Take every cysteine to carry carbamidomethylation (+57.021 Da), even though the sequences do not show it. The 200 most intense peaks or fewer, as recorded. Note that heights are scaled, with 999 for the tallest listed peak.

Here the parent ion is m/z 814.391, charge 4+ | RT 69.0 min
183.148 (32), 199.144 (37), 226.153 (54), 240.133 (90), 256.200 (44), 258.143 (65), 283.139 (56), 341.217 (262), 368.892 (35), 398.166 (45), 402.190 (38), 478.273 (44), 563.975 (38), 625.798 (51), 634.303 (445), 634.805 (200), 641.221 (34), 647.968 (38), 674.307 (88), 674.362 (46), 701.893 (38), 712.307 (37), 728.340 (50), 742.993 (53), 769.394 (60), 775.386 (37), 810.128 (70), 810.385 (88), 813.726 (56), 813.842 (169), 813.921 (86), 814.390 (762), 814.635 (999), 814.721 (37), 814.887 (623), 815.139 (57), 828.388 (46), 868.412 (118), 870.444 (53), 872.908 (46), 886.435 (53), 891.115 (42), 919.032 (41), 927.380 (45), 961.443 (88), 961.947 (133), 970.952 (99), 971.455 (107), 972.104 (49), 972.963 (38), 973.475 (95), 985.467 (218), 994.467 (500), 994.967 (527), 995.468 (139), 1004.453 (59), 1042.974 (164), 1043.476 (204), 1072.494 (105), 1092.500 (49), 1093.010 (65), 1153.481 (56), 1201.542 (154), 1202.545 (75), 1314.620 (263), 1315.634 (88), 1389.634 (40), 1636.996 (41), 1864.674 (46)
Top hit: unidentified
Precursor neutral mass: 3253.535 Da

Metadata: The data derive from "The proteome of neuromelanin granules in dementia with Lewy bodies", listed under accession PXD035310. The sample was prepared from Homo sapiens. Peptides were produced with trypsin as the protease. Run on Orbitrap Fusion Lumos, fragmented with HCD.